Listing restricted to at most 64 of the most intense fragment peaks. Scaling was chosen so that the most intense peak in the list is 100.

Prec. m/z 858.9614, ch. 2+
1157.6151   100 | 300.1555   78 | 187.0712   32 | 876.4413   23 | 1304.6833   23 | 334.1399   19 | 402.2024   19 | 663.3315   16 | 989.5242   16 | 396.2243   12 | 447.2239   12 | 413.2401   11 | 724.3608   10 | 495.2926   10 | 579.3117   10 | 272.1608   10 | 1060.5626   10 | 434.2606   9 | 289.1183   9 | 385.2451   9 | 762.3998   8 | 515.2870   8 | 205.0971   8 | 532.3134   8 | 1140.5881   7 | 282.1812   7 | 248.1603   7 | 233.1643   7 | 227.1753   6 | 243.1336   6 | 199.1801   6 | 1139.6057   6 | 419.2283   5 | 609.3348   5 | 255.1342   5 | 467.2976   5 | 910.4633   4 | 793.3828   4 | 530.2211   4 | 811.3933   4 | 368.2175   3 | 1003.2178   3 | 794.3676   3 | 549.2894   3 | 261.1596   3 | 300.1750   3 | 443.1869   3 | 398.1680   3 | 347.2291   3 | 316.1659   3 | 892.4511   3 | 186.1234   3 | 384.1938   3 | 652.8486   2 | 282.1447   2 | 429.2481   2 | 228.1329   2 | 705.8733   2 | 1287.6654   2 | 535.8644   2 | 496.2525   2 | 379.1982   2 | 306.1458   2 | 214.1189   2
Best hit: GELLFPAINVNDSVTK - secure
Modifications: none
Monoisotopic mass: 1715.9094 Da
Precursor error: -0.7 ppm
Bonds covered: 13 of 15
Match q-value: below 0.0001
Taxon: Chlorobaculum tepidum
Measured neutral mass: 1715.908 Da
Residues the ladder does not order: G1-E2, T15-K16
Ions assigned: 186.1234 is internal-NV-28; 187.0712 is b2; 199.1801 is internal-LL-28; 214.1189 is internal-NV; 227.1753 is internal-LL; 228.1329 is internal-IN; 233.1643 is internal-LF-28; 243.1336 is internal-EL; 248.1603 is y2; 261.1596 is internal-LF; 272.1608 is a3; 282.1447 is b3-18; 282.1812 is internal-PAI; 300.1555 is b3; 316.1659 is internal-FPA; 347.2291 is y3; 385.2451 is a4; 396.2243 is internal-PAIN; 413.2401 is b4; 429.2481 is internal-LFPA; 434.2606 is y4; 443.1869 is internal-NVND; 495.2926 is internal-PAINV; 549.2894 is y5; 579.3117 is y11^2+; 609.3348 is internal-PAINVN; 652.8486 is y12^2+; 663.3315 is y6; 762.3998 is y7; 876.4413 is y8; 989.5242 is y9; 1060.5626 is y10; 1139.6057 is y11-18; 1140.5881 is y11-17; 1157.6151 is y11; 1287.6654 is y12-17; 1304.6833 is y12

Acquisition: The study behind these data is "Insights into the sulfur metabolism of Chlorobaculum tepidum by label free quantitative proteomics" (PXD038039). In terms of species, the sample is from Chlorobaculum tepidum TLS. The sample: material: whole cell lysate; time: 40 hours post incubation. The proteins were cleaved with trypsin. Fragmentation technique: HCD.